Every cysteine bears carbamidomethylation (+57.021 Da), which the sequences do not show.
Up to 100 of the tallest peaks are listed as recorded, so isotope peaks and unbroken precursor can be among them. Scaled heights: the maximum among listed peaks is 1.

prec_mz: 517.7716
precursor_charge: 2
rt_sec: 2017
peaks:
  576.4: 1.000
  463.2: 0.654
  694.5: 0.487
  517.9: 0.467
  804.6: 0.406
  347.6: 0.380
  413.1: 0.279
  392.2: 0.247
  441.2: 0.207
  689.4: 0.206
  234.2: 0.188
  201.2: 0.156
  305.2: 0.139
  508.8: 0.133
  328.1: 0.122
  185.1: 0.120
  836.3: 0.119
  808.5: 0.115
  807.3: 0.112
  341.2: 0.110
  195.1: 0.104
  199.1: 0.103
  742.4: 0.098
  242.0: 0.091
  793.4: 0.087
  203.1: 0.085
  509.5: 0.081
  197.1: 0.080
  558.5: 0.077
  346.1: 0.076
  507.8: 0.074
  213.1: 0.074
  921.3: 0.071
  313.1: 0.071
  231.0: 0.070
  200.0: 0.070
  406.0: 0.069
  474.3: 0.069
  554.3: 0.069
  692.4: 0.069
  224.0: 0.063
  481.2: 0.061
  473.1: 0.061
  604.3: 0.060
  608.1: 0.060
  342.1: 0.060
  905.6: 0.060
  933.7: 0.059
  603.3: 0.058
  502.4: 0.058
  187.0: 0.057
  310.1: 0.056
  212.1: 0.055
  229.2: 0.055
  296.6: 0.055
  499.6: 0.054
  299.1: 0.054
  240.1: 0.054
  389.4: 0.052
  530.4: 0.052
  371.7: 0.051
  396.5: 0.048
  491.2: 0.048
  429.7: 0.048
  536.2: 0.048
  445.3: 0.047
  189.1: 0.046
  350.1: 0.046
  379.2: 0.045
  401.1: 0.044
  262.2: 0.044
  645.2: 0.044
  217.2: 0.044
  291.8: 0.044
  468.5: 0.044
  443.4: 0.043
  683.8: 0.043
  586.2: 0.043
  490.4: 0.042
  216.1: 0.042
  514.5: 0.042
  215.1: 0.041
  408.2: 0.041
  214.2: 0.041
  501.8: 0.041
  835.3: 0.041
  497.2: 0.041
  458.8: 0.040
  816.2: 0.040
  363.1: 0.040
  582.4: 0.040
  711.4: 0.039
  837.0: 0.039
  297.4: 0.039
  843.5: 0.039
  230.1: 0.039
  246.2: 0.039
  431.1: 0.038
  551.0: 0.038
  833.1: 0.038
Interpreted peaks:
234.2  y2
305.2  y3
392.2  y4
463.2  y5
576.4  y6
689.4  y7
804.6  y8
905.6  y9
231.0  b2
346.1  b3
216.1  y2-H2O
445.3  y5-H2O
213.1  b2-H2O
328.1  b3-H2O
441.2  b4-H2O
554.3  b5-H2O
203.1  a2
508.8  precursor-H2O^2
Ranked matches:
1) ETDILASASK [firm, 99%]
Mass error: -0.5 ppm | Cleavages seen: 8 of 9 | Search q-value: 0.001 | Taxon: Mus musculus | Precursor neutral mass: 1033.529 Da

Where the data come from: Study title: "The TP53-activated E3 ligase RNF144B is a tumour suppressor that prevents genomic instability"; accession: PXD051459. The sample was taken from Mus musculus. Proteins were cut into peptides with trypsin. Run on Orbitrap Eclipse, fragmented with HCD. Fragment m/z values are accurate only to about 0.5.